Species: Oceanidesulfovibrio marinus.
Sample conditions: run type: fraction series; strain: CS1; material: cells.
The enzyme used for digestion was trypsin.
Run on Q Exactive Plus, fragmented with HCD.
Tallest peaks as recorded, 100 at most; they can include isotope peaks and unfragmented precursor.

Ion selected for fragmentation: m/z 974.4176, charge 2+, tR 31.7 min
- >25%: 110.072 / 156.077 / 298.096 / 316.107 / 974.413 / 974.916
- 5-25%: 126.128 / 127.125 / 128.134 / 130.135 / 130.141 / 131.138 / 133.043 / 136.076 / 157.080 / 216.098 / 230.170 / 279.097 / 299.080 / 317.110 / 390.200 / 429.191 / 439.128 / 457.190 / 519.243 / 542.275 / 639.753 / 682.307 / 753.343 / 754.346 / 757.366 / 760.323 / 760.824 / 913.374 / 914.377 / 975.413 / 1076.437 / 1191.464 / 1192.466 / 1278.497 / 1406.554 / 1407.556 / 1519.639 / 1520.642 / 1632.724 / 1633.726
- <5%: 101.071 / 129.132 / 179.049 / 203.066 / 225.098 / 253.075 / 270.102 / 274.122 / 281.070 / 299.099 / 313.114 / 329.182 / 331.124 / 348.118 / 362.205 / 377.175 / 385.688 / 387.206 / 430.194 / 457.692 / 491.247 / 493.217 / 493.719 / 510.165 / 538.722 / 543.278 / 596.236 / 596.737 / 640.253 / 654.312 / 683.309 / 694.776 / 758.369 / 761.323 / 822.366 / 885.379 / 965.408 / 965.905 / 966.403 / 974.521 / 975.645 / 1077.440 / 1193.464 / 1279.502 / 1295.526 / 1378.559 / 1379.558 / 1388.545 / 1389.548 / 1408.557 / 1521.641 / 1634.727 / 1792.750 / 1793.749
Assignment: (tmt)-C(cam)EYAC(cam)YDSQLLC(cam)H (prob. 0.99)
Calculated mass: 1946.8164 Da; Cleavages seen: 12 of 12; Protein: Dissimilatory-type sulfite reductase subunit alpha (dsrA, A0A6P1ZMT0); Protein positions: 183-195; Organism: Oceanidesulfovibrio marinus; Measured neutral mass: 1946.821 Da; Termini: one end was not made by the enzyme; Residues whose order the peaks leave open: none
Fragment annotation:
| m/z | ion |
|---|---|
| 156.077 | y1 |
| 316.107 | y2 |
| 429.191 | y3 |
| 542.275 | y4 |
| 757.366 | y6 |
| 390.200 | b1 |
| 519.243 | b2 |
| 682.307 | b3 |
| 753.343 | b4 |
| 913.374 | b5 |
| 1076.437 | b6 |
| 1191.464 | b7 |
| 1278.497 | b8 |
| 1406.554 | b9 |
| 1519.639 | b10 |
| 1632.724 | b11 |
| 1792.750 | b12 |
| 298.096 | y2-H2O |
| 1388.545 | b9-H2O |
| 362.205 | a1 |
| 491.247 | a2 |
| 654.312 | a3 |
| 885.379 | a5 |
| 1378.559 | a9 |
| 965.408 | prec-H2O^2 |
| 965.905 | prec-NH3^2 |
| 974.413 | prec^2 |
| 203.066 | int DS |
| 216.098 | int SQ |
| 274.122 | int LC(cam) |
| 279.097 | int YD |
| 313.114 | int DSQ-H2O |
| 329.182 | int SQL |
| 331.124 | int DSQ |
| 387.206 | int LLC(cam) |
| 439.128 | int C(cam)YD |
| 510.165 | int AC(cam)YD |
| 101.071 | Imm-Q |
| 110.072 | Imm-H |
| 133.043 | Imm-C(cam) |
| 136.076 | Imm-Y |
| 230.170 | cleaved tag |
| 126.128 | reporter ion |
| 127.125 | reporter ion |
| 128.134 | reporter ion |
| 129.132 | reporter ion |
| 130.135 | reporter ion |
| 130.141 | reporter ion |
| 131.138 | reporter ion |
| 157.080 | y1 isotope |
| 299.099 | y2-H2O isotope |
| 317.110 | y2 isotope |
| 430.194 | y3 isotope |
| 543.278 | y4 isotope |
| 683.309 | b3 isotope |
| 754.346 | b4 isotope |
| 758.369 | y6 isotope |
| 914.377 | b5 isotope |
| 966.403 | prec-NH3^2 isotope |
| 974.916 | prec^2 isotope |
| 975.413 | prec^2 2nd isotope |
| 1077.440 | b6 isotope |
| 1192.466 | b7 isotope |
| 1193.464 | b7 2nd isotope |
| 1279.502 | b8 isotope |
| 1379.558 | a9 isotope |
| 1389.548 | b9-H2O isotope |
| 1407.556 | b9 isotope |
| 1408.557 | b9 2nd isotope |
| 1520.642 | b10 isotope |
| 1521.641 | b10 2nd isotope |
| 1633.726 | b11 isotope |
| 1634.727 | b11 2nd isotope |
| 1793.749 | b12 isotope |